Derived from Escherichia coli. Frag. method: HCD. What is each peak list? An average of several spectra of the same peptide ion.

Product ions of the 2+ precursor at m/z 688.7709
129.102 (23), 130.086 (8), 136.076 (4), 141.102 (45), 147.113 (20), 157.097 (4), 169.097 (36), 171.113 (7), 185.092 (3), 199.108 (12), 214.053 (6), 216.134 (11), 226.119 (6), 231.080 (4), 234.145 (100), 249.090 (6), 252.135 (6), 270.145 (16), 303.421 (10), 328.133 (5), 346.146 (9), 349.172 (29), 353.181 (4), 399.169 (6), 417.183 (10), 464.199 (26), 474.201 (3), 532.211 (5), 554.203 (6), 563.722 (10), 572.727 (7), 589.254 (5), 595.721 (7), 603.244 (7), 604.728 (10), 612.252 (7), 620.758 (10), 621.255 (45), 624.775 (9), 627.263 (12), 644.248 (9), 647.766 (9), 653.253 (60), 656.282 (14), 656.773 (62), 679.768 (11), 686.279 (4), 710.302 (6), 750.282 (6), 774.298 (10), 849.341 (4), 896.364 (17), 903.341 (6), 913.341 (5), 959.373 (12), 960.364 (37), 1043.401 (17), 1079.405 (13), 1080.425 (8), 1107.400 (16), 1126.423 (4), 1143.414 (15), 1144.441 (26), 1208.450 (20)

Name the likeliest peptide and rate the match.
#1 APTM[Oxidation]GEM[Oxidation]YN[Deamidated]DSK | 0.99

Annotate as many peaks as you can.
147.113 → y1
234.145 → y2
349.172 → y3
464.199 → y4
627.263 → y5
774.298 → y6
903.341 → y7
960.364 → y8
1107.400 → y9
554.203 → y9++
1208.450 → y10
604.728 → y10++
653.253 → y11++
169.097 → b2
270.145 → b3
417.183 → b4
474.201 → b5
603.244 → b6
750.282 → b7
913.341 → b8
129.102 → y1-H2O
130.086 → y1-NH3
216.134 → y2-H2O
710.302 → y6-CH4SO
896.364 → y8-CH4SO
1043.401 → y9-CH4SO
1144.441 → y10-CH4SO
572.727 → y10-CH4SO++
595.721 → y10-H2O++
621.255 → y11-CH4SO++
644.248 → y11-H2O++
252.135 → b3-H2O
353.181 → b4-CH4SO
399.169 → b4-H2O
686.279 → b7-CH4SO
849.341 → b8-CH4SO
1079.405 → b10-CH4SO
141.102 → a2
656.773 → parent-CH4SO++
679.768 → parent-H2O++
171.113 → int PT-CO
199.108 → int PT
231.080 → int TM[Oxidation]-H2O
249.090 → int TM[Oxidation]
328.133 → int PTM[Oxidation]-H2O
346.146 → int PTM[Oxidation]
532.211 → int PTM[Oxidation]GE
136.076 → imm Y
1080.425 → b10-CH4SO iso1

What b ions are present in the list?
b2, b3, b4, b5, b6, b7 and b8.

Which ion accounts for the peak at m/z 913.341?
At m/z 913.341: b8, corresponding to the first 8 residues (APTMGEMY), charge 1+.

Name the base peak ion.
The signal at m/z 234.145 is annotated y2: the last 2 residues (SK), charge 1+.